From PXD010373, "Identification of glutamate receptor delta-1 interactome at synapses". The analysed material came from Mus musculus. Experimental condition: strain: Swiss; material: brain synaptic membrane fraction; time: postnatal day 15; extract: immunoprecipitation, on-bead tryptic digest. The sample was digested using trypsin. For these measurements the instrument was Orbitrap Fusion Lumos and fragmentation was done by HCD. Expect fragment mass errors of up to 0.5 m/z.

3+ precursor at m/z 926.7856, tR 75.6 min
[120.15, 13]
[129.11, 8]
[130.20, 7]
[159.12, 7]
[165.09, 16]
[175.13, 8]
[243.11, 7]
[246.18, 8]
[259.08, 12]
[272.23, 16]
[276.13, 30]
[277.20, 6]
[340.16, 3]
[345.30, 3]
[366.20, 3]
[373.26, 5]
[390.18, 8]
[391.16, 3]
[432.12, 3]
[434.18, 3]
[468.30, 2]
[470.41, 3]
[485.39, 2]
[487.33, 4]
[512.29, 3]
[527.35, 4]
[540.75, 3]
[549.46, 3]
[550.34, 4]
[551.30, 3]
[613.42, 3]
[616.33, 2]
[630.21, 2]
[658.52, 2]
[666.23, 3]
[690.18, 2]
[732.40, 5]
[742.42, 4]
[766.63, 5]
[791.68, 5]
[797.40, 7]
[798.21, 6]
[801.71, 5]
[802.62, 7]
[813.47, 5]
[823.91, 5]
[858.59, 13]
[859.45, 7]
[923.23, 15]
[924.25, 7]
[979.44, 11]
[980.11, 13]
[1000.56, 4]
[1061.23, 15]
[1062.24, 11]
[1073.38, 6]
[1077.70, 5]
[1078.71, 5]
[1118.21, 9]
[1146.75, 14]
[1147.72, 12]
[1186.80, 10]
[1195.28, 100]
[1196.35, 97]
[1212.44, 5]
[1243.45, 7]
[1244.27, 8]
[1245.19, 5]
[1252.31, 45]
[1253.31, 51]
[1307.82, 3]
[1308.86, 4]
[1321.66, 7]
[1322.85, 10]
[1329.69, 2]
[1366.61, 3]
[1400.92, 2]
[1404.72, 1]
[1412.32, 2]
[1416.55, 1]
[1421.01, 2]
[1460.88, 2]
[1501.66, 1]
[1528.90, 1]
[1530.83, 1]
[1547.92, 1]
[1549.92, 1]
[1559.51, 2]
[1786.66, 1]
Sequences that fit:
1) FQNPGNYLELANRFPQQAWEEAR (confident, 99%)
Modified residues: none
Calculated monoisotopic mass: 2777.3310 Da
Intensity explained: 40%
Backbone bonds with an ion: 12 of 22
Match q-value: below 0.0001
Species: Mus musculus
Precursor neutral mass: 2777.335 Da
What each peak is: imm. F (120.15), imm. W (159.12), y1 (175.13), y2 (246.18), b2-NH3 (259.08), b2 (276.13), b3 (390.18), b4 (487.33), y5 (690.18), y12^2 (766.63), y14^2 (858.59), y15^2 (923.23), y16^2 (979.44), y17^2 (1061.23), y18^2 (1118.21), y19^2 (1146.75), y20^2 (1195.28), y21^2 (1252.31)